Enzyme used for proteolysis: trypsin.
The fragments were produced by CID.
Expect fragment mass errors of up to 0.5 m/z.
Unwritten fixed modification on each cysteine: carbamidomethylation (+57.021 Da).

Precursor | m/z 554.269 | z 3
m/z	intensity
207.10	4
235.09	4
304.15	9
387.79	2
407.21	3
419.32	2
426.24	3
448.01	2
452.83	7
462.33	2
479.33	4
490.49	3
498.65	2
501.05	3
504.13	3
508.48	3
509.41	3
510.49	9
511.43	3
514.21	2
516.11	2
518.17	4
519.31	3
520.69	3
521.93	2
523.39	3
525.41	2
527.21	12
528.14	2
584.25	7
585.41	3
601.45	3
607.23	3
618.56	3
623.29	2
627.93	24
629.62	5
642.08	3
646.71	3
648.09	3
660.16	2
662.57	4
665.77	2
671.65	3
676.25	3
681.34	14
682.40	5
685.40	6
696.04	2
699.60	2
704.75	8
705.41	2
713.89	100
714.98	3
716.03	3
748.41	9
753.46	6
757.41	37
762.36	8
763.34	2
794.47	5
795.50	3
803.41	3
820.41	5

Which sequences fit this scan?
#1 FSGDSPIHGSASTLER, probability 99%

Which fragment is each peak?
a2 207.10, b2 235.09, y2 304.15, b4 407.21, y10-NH3 2+ or y10-H2O 2+ 527.21, y11 2+ 584.25, y12 2+ 627.93, y14 2+ 713.89, y15-H2O 2+ 748.41, y15 2+ 757.41, y8 820.41

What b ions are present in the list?
b2 and b4.